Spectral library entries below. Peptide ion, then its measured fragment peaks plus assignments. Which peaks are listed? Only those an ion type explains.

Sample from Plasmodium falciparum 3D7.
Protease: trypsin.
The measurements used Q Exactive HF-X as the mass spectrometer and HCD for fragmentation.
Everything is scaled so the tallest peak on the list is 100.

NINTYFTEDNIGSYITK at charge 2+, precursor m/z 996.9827
147.113/22 y1
200.140/100 a2
216.099/33 internal NT
228.135/66 b2
248.161/34 y2
342.179/23 b3
361.152/12 internal NTY-H2O
361.245/19 y3
379.163/12 internal NTY
425.216/24 b4-H2O
443.226/27 b4
524.315/12 y4
526.232/9 internal NTYF
588.275/13 b5-H2O
611.341/14 y5
668.365/51 y6
781.442/12 y7
895.495/22 y8
1010.528/17 y9
1122.530/8 y10-NH3
1139.556/27 y10
1240.608/54 y11
1387.675/75 y12
1550.736/26 y13
1634.780/4 y14-NH3
1651.788/14 y14
1652.793/15 y14 M+1
1748.786/7 y15-NH3
1765.842/15 y15
Confidence in the match: 99%

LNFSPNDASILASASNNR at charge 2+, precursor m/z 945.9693
175.120/6 y1
211.108/9 b2-NH3
212.105/6 internal PN
228.135/72 b2
235.109/10 internal FS
262.120/7 internal NF
327.131/15 internal PND
349.153/5 internal NFS
375.204/28 b3
398.170/11 internal PNDA
444.225/7 b4-H2O
462.233/10 b4
485.202/12 internal PNDAS
490.240/16 y4
561.279/16 y5
598.288/7 internal PNDASI
648.310/44 y6
715.360/15 y14²⁺
719.346/55 y7
832.430/66 y8
929.411/4 b9-NH3
1032.548/43 y10
1103.583/29 y11
1218.603/14 y12
1412.672/6 y14-NH3
1429.710/100 y14
1516.744/24 y15
1663.800/5 y16
Confidence in the match: 99%